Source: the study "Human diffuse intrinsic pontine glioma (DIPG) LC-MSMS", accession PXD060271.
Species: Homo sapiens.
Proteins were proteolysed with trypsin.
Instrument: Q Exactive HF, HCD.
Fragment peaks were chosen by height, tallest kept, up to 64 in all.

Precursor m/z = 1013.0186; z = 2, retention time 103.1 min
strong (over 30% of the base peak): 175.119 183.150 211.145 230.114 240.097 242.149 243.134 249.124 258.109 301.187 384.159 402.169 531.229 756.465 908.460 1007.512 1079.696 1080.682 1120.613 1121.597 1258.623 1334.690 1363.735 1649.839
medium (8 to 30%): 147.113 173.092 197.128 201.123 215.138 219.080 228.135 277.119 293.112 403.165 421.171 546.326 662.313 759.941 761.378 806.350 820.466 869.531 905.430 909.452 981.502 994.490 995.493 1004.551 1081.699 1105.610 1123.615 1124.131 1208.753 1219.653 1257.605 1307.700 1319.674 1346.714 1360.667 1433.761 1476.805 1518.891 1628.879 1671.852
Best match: EFVSEVDVLVFVVDSADR
Reliability: confident
Matched intensity: 28%; Bond coverage: 11 of 17; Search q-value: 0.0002; Source protein: ADP-ribosylation factor-like protein 10 (ARL10, Q8N8L6); Taxon: Homo sapiens
Fragment ions: 1363.735 [b12], 1120.613 [y10], 175.119 [y1], 1007.512 [y9], 1334.690 [y12], 908.460 [y8], 1649.839 [y15], 249.124 [a2], 761.378 [y7], 662.313 [y6], 277.119 [b2], 1433.761 [y13], 1219.653 [y11], 806.350 [b7], 905.430 [b8]